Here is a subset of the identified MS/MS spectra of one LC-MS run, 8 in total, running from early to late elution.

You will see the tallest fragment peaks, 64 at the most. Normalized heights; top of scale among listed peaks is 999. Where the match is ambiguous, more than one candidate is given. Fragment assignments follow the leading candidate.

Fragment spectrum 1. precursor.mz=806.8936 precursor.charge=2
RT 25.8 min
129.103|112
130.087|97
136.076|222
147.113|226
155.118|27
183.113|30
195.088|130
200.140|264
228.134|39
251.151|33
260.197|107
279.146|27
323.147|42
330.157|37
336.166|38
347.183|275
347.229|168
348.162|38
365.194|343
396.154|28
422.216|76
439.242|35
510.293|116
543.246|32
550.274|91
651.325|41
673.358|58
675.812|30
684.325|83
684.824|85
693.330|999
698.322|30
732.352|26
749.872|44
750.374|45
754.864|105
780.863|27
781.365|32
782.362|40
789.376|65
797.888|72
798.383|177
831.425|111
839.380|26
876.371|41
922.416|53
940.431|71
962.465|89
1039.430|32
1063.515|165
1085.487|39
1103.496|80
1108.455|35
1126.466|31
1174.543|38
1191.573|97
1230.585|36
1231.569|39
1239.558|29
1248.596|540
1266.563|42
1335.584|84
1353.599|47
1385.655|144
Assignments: y1 (147.11), y2 (260.20), y3 (347.23), y4 (510.29), y5 (673.36), y7 (831.43), y8 (962.47), y9 (1063.52), y10 (1191.57), y11 (1248.60), y12 (1385.66), y12++ (693.33), y13++ (749.87), b2 (228.13), b3 (365.19), b4 (422.22), b5 (550.27), b6 (651.33), b7 (782.36), b8 (839.38), b9 (940.43), b10 (1103.50), b11 (1266.56), b12 (1353.60), y1-H2O (129.10), y1-NH3 (130.09), y10-NH3 (1174.54), y11-H2O (1230.59), y11-NH3 (1231.57), y12-H2O++ (684.33), y12-NH3++ (684.82), b3-H2O (347.18), b9-H2O (922.42), b10-H2O (1085.49), b10-H2O++ (543.25), b12-H2O (1335.58), a2 (200.14), precursor-H2O++ (797.89), precursor-NH3++ (798.38), internal HG (195.09), internal IH (251.15), internal HGQ (323.15), Y immonium (136.08), y13++ M+1 (750.37)
Call: NIHGQTMGTYYSIK
Confidence in the match: almost certain, 99%
Alternatives: none
Monoisotopic mass: 1611.7715 Da

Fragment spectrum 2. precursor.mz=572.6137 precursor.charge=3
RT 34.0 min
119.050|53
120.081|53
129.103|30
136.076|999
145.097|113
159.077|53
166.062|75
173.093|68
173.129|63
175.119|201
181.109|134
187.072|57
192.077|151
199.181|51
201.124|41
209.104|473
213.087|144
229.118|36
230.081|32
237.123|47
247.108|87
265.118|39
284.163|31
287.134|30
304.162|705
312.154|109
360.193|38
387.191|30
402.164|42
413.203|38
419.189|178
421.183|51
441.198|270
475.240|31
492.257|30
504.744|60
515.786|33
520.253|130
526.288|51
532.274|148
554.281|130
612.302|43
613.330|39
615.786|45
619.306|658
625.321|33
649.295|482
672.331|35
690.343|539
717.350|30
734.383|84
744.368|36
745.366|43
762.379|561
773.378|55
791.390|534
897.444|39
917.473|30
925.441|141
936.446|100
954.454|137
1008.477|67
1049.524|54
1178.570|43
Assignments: y1 (175.12), y2 (304.16), y3 (419.19), y4 (532.27), y5 (619.31), y6 (690.34), y7 (791.39), y8 (954.45), b2 (209.10), b4 (421.18), b5 (520.25), b6 (649.30), b7 (762.38), b8 (925.44), y2-NH3 (287.13), y3-NH3 (402.16), y6-H2O (672.33), y7-H2O (773.38), y7-H2O++ (387.19), y8-H2O (936.45), y9-H2O (1049.52), y10-H2O (1178.57), y13-H2O++ (745.37), b7-H2O (744.37), b9-H2O (1008.48), b9-H2O++ (504.74), a2 (181.11), a5 (492.26), a7 (734.38), a8 (897.44), internal TA-CO (145.10), internal AS (159.08), internal TA (173.09), internal SI-CO (173.13), internal SI (201.12), internal PD (213.09), internal VE (229.12), internal YT-CO (237.12), internal YT-H2O (247.11), internal YT (265.12), internal PDV (312.15), internal PDVE (441.20), internal PDVEL (554.28), internal PDVELY (717.35), Y immonium (136.08)
Call: AHPDVELYTASIDER
Confidence in the match: almost certain, 99%
Alternatives: none
Monoisotopic mass: 1714.8162 Da

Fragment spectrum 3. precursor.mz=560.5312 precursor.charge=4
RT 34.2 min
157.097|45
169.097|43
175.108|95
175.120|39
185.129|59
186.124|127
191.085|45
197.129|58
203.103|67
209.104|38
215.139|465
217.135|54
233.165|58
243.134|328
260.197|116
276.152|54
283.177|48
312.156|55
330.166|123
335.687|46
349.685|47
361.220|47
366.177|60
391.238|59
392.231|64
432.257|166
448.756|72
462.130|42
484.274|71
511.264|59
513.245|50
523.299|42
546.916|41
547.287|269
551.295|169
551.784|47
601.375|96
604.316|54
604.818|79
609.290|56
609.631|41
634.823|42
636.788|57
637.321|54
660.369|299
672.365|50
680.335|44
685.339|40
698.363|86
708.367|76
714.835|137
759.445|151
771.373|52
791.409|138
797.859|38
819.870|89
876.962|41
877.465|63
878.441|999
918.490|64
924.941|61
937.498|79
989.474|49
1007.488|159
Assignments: y2 (260.20), y3 (391.24), y5 (601.38), y7 (759.45), y8++ (448.76), y9++ (484.27), y12++ (634.82), y13++ (714.84), y14++ (771.37), y18+++ (685.34), b2 (186.12), b5 (551.30), b5++ (276.15), b6 (698.36), b6++ (349.69), b11++ (636.79), b15++ (819.87), b15+++ (546.92), b17++ (924.94), b2-NH3 (169.10), a5 (523.30), internal EVH (366.18), internal C(+57.02)ADD (462.13), internal EVHF (513.25)
Call: GKEVHFIC(+57.02)ADDAHGTPIMLK
Confidence in the match: almost certain, 99%
Alternatives: none
Monoisotopic mass: 2238.0925 Da
Apparently also in the isolation window: LESMLDASVR, charge 2, m/z 560.79; its peaks: y1 (175.12), b2 (243.13), b3 (330.17), y3 (361.22), y4 (432.26), y5 (547.29), y6 (660.37), y7 (791.41), y8 (878.44), y9 (1007.49)

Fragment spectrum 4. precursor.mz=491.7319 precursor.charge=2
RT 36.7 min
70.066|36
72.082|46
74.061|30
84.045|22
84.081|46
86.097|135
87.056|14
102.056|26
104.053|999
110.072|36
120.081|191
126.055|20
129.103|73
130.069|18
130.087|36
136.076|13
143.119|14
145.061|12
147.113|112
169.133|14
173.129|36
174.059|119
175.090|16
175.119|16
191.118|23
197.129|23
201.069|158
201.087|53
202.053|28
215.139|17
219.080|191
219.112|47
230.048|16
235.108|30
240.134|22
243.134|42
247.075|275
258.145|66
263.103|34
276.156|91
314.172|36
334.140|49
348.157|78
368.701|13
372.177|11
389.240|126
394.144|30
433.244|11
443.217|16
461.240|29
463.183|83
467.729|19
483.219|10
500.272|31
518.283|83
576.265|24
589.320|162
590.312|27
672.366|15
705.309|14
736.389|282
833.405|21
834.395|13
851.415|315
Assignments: y1 (147.11), y2 (276.16), y3 (389.24), y4 (518.28), y5 (589.32), y6 (736.39), y6++ (368.70), y7 (851.42), b2 (247.08), b3 (394.14), y1-H2O (129.10), y1-NH3 (130.09), y2-H2O (258.15), y4-H2O (500.27), y7-H2O (833.41), y7-NH3 (834.40), a2 (219.08), precursor-NH3++ (483.22), internal FA-CO (191.12), internal AE (201.09), internal EL-CO (215.14), internal FA (219.11), internal DF-CO (235.11), internal EL (243.13), internal DF (263.10), internal AEL (314.17), internal DFA (334.14), internal FAE (348.16), internal ELE (372.18), internal AELE (443.22), internal FAEL (461.24), internal DFAE (463.18), E-H2O immonium (84.05), K-NH3 immonium (84.08), L/I immonium (86.10), E immonium (102.06), M immonium (104.05), F immonium (120.08)
Call: MDFAELEK
Confidence in the match: almost certain, 99%
Alternatives: none
Monoisotopic mass: 981.4477 Da

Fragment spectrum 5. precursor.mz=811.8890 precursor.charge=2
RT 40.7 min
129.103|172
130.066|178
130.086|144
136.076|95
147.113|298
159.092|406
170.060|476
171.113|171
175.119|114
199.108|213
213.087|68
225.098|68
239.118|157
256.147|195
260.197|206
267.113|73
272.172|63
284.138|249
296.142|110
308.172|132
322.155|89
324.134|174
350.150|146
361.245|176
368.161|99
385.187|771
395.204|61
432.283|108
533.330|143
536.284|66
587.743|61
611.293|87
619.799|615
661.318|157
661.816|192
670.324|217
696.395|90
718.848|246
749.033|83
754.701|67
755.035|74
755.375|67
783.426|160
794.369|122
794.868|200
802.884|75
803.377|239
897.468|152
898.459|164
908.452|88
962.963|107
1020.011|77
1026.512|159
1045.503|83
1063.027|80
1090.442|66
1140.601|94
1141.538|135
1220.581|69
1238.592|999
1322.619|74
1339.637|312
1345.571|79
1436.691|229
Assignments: y1 (147.11), y2 (260.20), y3 (361.25), y4 (432.28), y5 (533.33), y6 (696.40), y7 (783.43), y8 (897.47), y9 (1026.51), y10 (1141.54), y11 (1238.59), y11++ (619.80), y12 (1339.64), y12++ (670.32), y13 (1436.69), y13++ (718.85), b2 (284.14), b3 (385.19), b9 (1090.44), y1-H2O (129.10), y1-NH3 (130.09), y11-H2O (1220.58), y12-NH3 (1322.62), y12-H2O++ (661.32), y12-NH3++ (661.82), b12-H2O (1345.57), a2 (256.15), precursor-H2O++ (802.88), precursor-NH3++ (803.38), internal PT-CO (171.11), internal PT (199.11), internal PD (213.09), Y immonium (136.08), W immonium (159.09), y8 M+1 (898.46)
Call: WPTPDENSYTATLK
Confidence in the match: almost certain, 99%
Alternatives: none
Monoisotopic mass: 1621.7624 Da

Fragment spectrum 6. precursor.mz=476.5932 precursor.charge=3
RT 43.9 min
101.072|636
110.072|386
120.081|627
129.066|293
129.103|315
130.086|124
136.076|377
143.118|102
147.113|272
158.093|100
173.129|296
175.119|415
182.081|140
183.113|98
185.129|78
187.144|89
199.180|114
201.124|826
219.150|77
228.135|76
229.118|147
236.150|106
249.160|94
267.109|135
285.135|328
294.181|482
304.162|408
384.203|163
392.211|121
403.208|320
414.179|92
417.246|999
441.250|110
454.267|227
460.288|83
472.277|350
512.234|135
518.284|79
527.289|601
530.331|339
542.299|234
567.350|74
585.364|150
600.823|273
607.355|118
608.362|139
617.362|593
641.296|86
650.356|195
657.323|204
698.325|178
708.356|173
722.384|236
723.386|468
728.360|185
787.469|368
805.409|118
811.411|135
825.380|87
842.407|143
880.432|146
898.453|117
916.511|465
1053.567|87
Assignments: y1 (175.12), y2 (304.16), y3 (417.25), y4 (530.33), y5 (617.36), y7 (787.47), y8 (916.51), y9 (1053.57), y9++ (527.29), y10++ (600.82), y11++ (650.36), b2 (129.07), b3 (228.14), b7 (698.33), b8 (811.41), y1-NH3 (158.09), y9-H2O++ (518.28), b9-H2O (880.43), a2 (101.07), internal LS-CO (173.13), internal LS-H2O (183.11), internal LS (201.12), internal HE (267.11), internal FH (285.14), internal VFH (384.20), internal FHE (414.18), H immonium (110.07), F immonium (120.08)
Call: GAVFHEGLSLIER
Confidence in the match: almost certain, 99%
Alternatives: none
Monoisotopic mass: 1426.7569 Da

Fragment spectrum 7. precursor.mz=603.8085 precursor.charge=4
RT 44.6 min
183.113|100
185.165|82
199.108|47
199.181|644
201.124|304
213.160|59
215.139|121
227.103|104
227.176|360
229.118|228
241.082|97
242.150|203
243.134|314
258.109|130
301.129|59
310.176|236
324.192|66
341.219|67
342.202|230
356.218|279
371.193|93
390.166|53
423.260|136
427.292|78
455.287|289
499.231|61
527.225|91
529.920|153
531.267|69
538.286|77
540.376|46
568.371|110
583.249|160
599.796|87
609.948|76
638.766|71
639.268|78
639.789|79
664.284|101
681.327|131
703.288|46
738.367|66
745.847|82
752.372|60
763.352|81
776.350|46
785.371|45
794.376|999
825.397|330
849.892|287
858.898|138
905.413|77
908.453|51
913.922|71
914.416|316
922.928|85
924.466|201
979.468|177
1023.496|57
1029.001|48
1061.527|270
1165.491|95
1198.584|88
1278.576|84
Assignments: y2 (310.18), y3 (423.26), y4 (538.29), y6 (738.37), y7 (825.40), y8 (924.47), y9 (1061.53), y9++ (531.27), y10 (1198.58), y10++ (599.80), y11++ (681.33), y12++ (745.85), y13++ (794.38), y13+++ (529.92), y14++ (858.90), y15++ (922.93), y16++ (979.47), y17++ (1029.00), b2 (227.18), b3 (356.22), b4 (455.29), b5 (568.37), y13-H2O++ (785.37), y14-H2O++ (849.89), y15-H2O++ (913.92), y15-NH3++ (914.42), a2 (199.18), a4 (427.29), a5 (540.38), internal VL-CO (185.17), internal EP-CO (199.11), internal EV-CO (201.12), internal VL (213.16), internal LE-CO (215.14), internal EP (227.10), internal EV (229.12), internal LQ (242.15), internal LE (243.13), internal QE (258.11), internal YH (301.13), internal LEV-H2O (324.19), internal VLQ (341.22), internal LEV (342.20), internal LQE (371.19), internal PEY (390.17), internal PEYH (527.23), internal PEYHH (664.28), internal PEYHHV (763.35)
Call: ILEVLQEPEYHHVSAEDLYK
Confidence in the match: almost certain, 99%
Alternatives: none
Monoisotopic mass: 2411.2009 Da

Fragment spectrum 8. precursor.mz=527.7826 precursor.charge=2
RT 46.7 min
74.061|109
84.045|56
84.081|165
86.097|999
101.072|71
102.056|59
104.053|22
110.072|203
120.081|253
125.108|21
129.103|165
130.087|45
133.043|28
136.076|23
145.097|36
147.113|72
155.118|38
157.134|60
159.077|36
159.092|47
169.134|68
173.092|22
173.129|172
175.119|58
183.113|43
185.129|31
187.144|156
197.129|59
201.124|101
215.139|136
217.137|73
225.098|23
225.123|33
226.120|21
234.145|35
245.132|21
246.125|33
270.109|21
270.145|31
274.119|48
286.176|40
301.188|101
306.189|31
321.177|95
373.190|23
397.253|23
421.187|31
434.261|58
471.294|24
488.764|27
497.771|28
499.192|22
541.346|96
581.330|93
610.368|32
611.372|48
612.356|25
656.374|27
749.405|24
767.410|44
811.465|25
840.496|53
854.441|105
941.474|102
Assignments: y1 (147.11), y2 (234.15), y3 (321.18), y4 (434.26), y5 (581.33), y6 (767.41), y7 (854.44), y8 (941.47), b2 (201.12), y1-H2O (129.10), y1-NH3 (130.09), y6-H2O (749.41), b2-H2O (183.11), b3-H2O (270.15), a2 (173.13), internal SW-CO (246.13), internal SW (274.12), internal SWF (421.19), K-NH3 immonium (84.08), L/I immonium (86.10), F immonium (120.08), W immonium (159.09)
Call: LSSWFLSSK
Confidence in the match: almost certain, 99%
Alternatives: none
Monoisotopic mass: 1053.5495 Da

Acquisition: The sample analysed here came from Photorhabdus laumondii. The enzyme used for digestion was trypsin. Mass spectrometer used: Q Exactive.